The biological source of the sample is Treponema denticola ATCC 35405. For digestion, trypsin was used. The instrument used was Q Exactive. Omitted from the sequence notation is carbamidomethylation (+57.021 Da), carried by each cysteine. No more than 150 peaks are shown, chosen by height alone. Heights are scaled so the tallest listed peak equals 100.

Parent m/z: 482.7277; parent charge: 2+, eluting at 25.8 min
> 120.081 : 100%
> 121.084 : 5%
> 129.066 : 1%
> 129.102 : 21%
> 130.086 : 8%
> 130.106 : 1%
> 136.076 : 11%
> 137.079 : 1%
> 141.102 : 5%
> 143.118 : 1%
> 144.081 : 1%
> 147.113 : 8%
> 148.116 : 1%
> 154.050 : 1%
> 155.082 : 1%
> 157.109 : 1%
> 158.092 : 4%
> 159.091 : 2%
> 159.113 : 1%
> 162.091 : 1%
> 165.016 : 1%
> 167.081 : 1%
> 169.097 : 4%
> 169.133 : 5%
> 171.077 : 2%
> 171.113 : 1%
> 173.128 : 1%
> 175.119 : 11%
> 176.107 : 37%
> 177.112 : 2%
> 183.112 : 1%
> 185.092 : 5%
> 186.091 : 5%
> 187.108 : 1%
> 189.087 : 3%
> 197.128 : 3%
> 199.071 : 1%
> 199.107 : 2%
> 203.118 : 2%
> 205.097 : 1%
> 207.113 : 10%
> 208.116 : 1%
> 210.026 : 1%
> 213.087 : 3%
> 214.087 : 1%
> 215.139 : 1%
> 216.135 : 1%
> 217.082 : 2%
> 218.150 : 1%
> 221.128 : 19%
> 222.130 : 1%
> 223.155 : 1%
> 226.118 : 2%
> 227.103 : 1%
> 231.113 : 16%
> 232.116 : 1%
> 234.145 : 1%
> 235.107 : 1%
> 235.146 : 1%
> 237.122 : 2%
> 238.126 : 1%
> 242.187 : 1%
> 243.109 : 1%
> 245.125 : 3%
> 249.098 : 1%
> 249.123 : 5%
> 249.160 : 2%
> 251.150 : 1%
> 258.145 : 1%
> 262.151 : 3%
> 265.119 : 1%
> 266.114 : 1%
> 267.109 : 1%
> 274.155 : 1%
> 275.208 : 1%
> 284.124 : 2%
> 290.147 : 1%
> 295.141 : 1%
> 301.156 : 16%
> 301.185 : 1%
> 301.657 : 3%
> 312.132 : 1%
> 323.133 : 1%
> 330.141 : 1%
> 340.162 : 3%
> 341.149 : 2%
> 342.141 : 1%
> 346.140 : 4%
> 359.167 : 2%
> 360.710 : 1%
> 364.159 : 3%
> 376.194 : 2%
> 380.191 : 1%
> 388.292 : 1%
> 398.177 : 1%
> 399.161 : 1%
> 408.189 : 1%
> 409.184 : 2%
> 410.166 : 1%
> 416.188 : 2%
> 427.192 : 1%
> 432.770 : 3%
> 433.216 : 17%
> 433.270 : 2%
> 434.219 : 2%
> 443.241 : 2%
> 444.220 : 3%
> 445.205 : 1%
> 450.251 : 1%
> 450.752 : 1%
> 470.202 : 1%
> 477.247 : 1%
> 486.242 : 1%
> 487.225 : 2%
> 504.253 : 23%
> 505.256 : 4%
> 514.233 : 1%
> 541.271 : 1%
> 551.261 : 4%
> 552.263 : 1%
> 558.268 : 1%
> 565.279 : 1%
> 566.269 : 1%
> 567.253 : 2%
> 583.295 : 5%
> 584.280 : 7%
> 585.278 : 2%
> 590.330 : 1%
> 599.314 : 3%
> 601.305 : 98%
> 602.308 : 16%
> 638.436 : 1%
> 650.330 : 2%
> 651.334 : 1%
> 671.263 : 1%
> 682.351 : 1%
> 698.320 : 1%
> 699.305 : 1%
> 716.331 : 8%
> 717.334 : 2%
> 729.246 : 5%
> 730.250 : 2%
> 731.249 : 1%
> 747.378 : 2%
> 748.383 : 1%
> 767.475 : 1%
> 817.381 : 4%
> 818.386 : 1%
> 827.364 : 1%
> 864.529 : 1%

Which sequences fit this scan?
* FTDPAGNSR [near certain]

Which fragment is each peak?
120.08 [imm F] | 601.31 [y6] | 504.25 [y5] | 221.13 [a2] | 433.22 [y4] | 602.31 [y6 M+1] | 301.16 [y6²⁺] | 231.11 [b2-H2O] | 175.12 [y1] | 716.33 [y7] | 584.28 [y6-NH3] | 583.30 [y6-H2O] | 185.09 [int. DP-CO] | 121.08 [imm F M+1] | 141.10 [int. PA-CO] | 249.12 [b2] | 346.14 [b3-H2O] | 158.09 [y1-NH3] | 169.10 [int. PA] | 505.26 [y5 M+1] | 817.38 [y8] | 213.09 [int. DP] | 189.09 [int. TD-CO] | 262.15 [y2] | 245.13 [y2-NH3] | 301.66 [y6²⁺ M+1] | 340.16 [int. PAGN] | 359.17 [y3-NH3] | 226.12 [int. PAG] | 416.19 [y4-NH3] | 217.08 [int. TD] | 487.23 [y5-NH3] | 434.22 [y4 M+1] | 585.28 [y6-NH3 M+1] | 376.19 [y3] | 717.33 [y7 M+1] | 284.12 [int. DPA] | 427.19 [int. PAGNS] | 232.12 [b2-H2O M+1] | 199.07 [int. TD-H2O] | 699.31 [y7-NH3] | 129.07 [int. AG] | 222.13 [a2 M+1] | 514.23 [b5-H2O] | 486.24 [y5-H2O] | 243.11 [int. AGN] | 698.32 [y7-H2O] | 157.11 [y1-H2O] | 818.39 [y8 M+1] | 330.14 [int. AGNS]

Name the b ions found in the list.
b2.

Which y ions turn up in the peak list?
y1, y2, y3, y4, y5, y6, y7 and y8.

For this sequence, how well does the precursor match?
Referenced to the computed m/z of 482.7278, the error is -0.2 ppm.